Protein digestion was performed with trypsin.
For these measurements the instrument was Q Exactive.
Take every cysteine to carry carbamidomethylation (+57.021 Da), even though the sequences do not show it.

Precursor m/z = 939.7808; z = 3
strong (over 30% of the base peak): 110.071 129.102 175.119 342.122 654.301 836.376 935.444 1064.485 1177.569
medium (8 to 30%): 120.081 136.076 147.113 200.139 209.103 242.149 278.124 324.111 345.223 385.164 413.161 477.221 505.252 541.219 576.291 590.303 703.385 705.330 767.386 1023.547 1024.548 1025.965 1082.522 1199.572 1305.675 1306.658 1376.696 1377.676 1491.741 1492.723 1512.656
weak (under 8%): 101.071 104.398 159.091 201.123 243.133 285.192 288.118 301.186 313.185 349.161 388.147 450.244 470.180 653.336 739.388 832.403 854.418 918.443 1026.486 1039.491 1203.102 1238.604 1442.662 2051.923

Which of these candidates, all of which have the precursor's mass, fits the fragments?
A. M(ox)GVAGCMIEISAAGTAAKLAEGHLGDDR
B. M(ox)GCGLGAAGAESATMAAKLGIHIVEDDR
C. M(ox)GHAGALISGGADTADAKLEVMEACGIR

M(ox)GHAGALISGGADTADAKLEVMEACGIR, option C.

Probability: 0.99
Explained peaks: 110.071 imm H | 175.119 y1 | 200.139 internal AK | 201.123 internal IS | 209.103 internal HA | 242.149 internal GAL | 243.133 internal LE | 278.124 b3-CH4SO | 288.118 internal ADT | 313.185 internal AGAL | 324.111 b3-H2O | 342.122 b3 | 345.223 y3 | 349.161 b4-CH4SO | 385.164 a4 | 413.161 b4 | 470.180 b5 | 477.221 b6-CH4SO | 505.252 y4 | 541.219 b6 | 576.291 y5 | 590.303 b7-CH4SO | 653.336 y11^2 | 654.301 b7 | 703.385 b8-CH4SO | 705.330 y6 | 739.388 a8 | 767.386 b8 | 832.403 y15^2 | 836.376 y7 | 854.418 b9 | 918.443 parent-CH4SO^3 | 935.444 y8 | 1025.965 y20^2 | 1039.491 b12 | 1064.485 y9 | 1082.522 y21^2 | 1177.569 y10 | 1203.102 y24^2 | 1238.604 y25^2 | 1305.675 y11 | 1376.696 y12 | 1491.741 y13 | 1512.656 b17